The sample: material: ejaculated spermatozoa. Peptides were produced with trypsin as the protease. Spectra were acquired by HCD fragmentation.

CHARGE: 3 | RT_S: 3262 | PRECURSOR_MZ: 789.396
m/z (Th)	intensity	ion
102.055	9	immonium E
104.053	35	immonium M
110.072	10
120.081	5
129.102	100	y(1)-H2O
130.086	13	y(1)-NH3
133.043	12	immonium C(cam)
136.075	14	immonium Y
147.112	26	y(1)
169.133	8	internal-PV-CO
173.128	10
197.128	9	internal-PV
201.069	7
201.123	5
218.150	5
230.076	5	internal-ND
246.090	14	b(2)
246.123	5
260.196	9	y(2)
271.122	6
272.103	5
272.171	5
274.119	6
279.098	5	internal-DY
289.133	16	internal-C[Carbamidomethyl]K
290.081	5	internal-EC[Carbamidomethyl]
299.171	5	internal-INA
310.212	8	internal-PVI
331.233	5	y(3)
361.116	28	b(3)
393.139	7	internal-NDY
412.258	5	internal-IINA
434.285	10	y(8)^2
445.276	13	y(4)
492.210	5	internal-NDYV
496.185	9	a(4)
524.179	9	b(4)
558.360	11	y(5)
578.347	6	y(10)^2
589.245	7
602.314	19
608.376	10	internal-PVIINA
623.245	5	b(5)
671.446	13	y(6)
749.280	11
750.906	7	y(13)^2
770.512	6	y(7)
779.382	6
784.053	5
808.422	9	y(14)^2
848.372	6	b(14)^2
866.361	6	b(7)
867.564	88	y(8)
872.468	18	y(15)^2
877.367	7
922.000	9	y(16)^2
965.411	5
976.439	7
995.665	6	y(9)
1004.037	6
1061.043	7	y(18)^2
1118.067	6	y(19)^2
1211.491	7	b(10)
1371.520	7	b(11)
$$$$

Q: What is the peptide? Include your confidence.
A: MNDYVKDSEEC[Carbamidomethyl]KPVIINALK
Confidence: 99%